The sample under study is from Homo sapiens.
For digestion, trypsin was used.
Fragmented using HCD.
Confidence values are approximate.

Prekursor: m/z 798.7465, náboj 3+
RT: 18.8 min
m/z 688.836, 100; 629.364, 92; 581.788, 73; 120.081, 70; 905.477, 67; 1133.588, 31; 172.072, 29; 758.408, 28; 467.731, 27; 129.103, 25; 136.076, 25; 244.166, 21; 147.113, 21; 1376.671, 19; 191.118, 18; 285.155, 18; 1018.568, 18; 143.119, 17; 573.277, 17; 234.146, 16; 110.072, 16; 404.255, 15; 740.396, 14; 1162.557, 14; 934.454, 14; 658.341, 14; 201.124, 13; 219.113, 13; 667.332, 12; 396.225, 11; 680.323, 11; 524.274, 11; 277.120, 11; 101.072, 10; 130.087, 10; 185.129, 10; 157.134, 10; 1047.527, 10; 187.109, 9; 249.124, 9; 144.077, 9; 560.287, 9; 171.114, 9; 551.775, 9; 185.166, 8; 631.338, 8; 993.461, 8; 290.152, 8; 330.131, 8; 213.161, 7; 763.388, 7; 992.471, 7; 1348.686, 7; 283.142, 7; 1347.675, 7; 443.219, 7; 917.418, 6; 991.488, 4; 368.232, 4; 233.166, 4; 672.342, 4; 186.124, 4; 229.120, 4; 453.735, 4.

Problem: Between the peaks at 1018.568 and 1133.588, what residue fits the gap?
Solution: Measured gap 115.020 versus residue mass 115.027: a match to aspartate (D).

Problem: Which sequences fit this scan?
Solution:
1) [+43.0058]-QLVHHFEIDVDIFEPQGISK	almost certain

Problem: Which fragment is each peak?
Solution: imm Q 101.072; imm H 110.072; imm F 120.081; y1-H2O 129.103; y1-NH3 130.087; internal-GI-CO 143.119; a1 144.077; y1 147.113; internal-GI 171.114; b1 172.072; internal-LV-CO 185.166; internal-IS 201.124; internal-LV 213.161; internal-ID 229.120; y2 234.146; internal-FE-CO 249.124; internal-FE 277.120; internal-PQG 283.142; b2 285.155; internal-DVD 330.131; internal-PQGI 396.225; y4 404.255; internal-IDVD 443.219; b7²⁺ 467.731; b8²⁺ 524.274; b9-NH3²⁺ 573.277; b9²⁺ 581.788; y6 629.364; b5 658.341; b11-NH3²⁺ 680.323; b11²⁺ 688.836; y7-H2O 740.396; y7 758.408; y8 905.477; b7-NH3 917.418; b7 934.454; y9 1018.568; b8 1047.527; y10 1133.588; b9 1162.557; y12 1347.675; y12+i 1348.686; b11 1376.671